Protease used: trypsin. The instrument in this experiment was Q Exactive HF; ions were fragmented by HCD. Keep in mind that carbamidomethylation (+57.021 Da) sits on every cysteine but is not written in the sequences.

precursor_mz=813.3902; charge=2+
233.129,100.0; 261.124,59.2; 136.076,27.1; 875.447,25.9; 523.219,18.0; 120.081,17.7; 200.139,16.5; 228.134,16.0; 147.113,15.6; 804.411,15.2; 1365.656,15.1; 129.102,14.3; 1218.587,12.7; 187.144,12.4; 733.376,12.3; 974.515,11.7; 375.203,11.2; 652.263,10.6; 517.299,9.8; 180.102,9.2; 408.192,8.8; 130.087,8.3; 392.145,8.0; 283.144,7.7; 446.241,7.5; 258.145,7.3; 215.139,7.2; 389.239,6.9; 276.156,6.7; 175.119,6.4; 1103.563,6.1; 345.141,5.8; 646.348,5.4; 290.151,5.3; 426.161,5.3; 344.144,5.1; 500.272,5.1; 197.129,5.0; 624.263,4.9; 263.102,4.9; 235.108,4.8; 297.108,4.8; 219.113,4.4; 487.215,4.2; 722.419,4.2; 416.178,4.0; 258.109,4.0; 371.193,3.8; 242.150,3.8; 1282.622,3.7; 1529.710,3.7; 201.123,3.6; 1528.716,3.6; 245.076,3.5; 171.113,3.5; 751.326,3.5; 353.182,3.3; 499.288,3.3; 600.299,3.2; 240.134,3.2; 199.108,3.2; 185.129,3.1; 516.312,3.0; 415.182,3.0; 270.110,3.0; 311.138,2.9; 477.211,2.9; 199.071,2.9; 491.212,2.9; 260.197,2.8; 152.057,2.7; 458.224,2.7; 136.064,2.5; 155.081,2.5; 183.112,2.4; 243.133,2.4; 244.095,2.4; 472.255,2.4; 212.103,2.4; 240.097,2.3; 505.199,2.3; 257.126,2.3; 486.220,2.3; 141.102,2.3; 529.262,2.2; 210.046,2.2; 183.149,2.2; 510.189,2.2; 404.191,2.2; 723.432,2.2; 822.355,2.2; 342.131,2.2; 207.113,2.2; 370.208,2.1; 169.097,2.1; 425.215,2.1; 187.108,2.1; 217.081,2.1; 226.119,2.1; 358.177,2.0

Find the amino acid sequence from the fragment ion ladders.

Precursor record: m/z 813.3902 | charge 2+ | neutral mass 1624.766 Da.

The y ions, taken from the C-terminus, build up from water plus a proton (19.018):
y1 147.113: +128.095 = K
y2 276.156: +129.043 = E
y3 389.239: +113.083 = L/I
y4 517.299: +128.060 = Q
y6 733.376: +216.077 = tentatively D + T, or E + S, order unknown
y7 804.411: +71.035 = A
y8 875.447: +71.036 = A
y9 974.515: +99.068 = V
y10 1103.563: +129.048 = E
y11 1218.587: +115.024 = D
y12 1365.656: +147.069 = F
y13 1528.716: +163.060 = Y
Taking the last y ion from MH+ leaves 97.06 = P

b ladder, read from the N-terminal end, beginning with a proton (1.007):
b2 261.124: +260.117 = tentatively L/I + M(+15.99), or P + Y, order unknown
b3 408.192: +147.068 = F
b4 523.219: +115.027 = D
b5 652.263: +129.044 = E
b6 751.326: +99.063 = V

What the steps support is PYFDEVAA[216.077]QLEK; they leave the rest open. Any L could be I.

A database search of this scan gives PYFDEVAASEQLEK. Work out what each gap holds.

SE accounts for the 216.077 gap (calc. 216.075).
The peptide's calculated mass is 1624.762 Da.

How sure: secure
Interpreted peaks:
- y1, 147.113
- y2, 276.156
- y3, 389.239
- y4, 517.299
- y6, 733.376
- y7, 804.411
- y8, 875.447
- y9, 974.515
- y10, 1103.563
- y11, 1218.587
- y12, 1365.656
- y13, 1528.716
- b2, 261.124
- b3, 408.192
- b4, 523.219
- b5, 652.263
- b6, 751.326
- y1-H2O, 129.102
- y1-NH3, 130.087
- y2-H2O, 258.145
- y4-H2O, 499.288
- y4-NH3, 500.272
- a2, 233.129
- a5, 624.263
- VA internal, 171.113
- SE-H2O internal, 199.071
- LE-CO internal, 215.139
- SE internal, 217.081
- FD-CO internal, 235.108
- EQ-H2O internal, 240.097
- QL internal, 242.150
- LE internal, 243.133
- DE internal, 245.076
- EQ internal, 258.109
- FD internal, 263.102
- YF-CO internal, 283.144
- YF internal, 311.138
- DEV internal, 344.144
- SEQ internal, 345.141
- EQL-H2O internal, 353.182
- EQL internal, 371.193
- FDE internal, 392.145
- DEVA internal, 415.182
- ASEQ internal, 416.178
- SEQL internal, 458.224
- FDEV internal, 491.212
- imm. F, 120.081
- imm. Y, 136.076
- y13 13C, 1529.710